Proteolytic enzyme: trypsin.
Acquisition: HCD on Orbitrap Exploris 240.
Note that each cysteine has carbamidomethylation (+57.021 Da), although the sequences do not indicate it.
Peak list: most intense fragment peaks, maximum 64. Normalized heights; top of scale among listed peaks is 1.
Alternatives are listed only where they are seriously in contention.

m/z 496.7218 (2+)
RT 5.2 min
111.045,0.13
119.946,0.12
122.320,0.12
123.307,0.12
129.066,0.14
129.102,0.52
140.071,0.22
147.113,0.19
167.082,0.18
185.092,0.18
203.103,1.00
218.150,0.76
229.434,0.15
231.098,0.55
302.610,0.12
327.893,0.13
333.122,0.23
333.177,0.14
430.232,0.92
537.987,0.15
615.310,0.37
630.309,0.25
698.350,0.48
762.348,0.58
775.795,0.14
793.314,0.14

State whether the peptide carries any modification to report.
Affirmative: oxidation on M3.

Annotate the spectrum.
147.113,y1 +K
218.150,y2 +A
333.177,y3 +D
430.232,y4 +P
615.310,y6 +GQ
762.348,y7 +M[+15.9949]
231.098,b2 +TE
129.102,y1-H2O
698.350,y7-CH4SO
203.103,a2
333.122,int. M[+15.9949]GQ

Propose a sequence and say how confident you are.
1) TEM[+15.9949]GQPDAK (99%)

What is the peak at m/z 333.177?
m/z 333.177 is labelled y3, which refers to the last 3 residues (DAK), charge 1+.